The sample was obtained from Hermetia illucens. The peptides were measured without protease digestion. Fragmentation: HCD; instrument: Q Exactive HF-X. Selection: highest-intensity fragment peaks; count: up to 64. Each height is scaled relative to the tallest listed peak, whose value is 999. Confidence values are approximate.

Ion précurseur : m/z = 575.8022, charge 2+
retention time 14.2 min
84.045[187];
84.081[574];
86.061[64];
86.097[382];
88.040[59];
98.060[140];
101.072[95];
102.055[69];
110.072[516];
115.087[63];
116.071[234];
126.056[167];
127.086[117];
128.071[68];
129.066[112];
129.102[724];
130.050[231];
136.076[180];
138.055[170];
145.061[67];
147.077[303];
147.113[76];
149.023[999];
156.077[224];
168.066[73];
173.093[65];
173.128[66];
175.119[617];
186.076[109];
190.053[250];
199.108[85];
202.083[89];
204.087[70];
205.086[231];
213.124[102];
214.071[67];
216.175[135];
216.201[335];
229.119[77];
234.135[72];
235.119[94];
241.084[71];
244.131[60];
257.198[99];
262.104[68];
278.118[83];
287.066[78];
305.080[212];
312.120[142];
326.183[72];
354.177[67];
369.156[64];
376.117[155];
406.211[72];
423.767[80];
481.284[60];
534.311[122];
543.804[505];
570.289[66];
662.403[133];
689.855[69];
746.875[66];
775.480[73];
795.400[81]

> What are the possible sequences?
(+42.01)-M(+15.99)DAIKKKMQ
Confidence: firm, 99%
Runners-up: none in contention

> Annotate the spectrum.
84.081: Imm-K-NH3
543.804: prec-CH4SO(2+)
86.097: Imm-L/I
147.077: y1
190.053: b1
130.050: y1-NH3
305.080: b2
84.045: Imm-Q-NH3
376.117: b3
312.120: b3-CH4SO
662.403: y5
534.311: y4
129.066: y1-H2O
101.072: Imm-Q
278.118: y2
423.767: y7(2+)
287.066: b2-H2O
775.480: y6
406.211: y3
241.084: b2-CH4SO
481.284: y8(2+)
88.040: Imm-D

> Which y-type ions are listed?
y1, y2, y3, y4, y5, y6, y7 and y8.

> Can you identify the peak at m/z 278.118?
The ion observed at m/z 278.118 is y2. It represents the last 2 residues (MQ), charge 1+.

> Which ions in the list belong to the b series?
b1, b2 and b3.

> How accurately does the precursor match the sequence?
The error is +1.1 ppm relative to the theoretical m/z of 575.8016.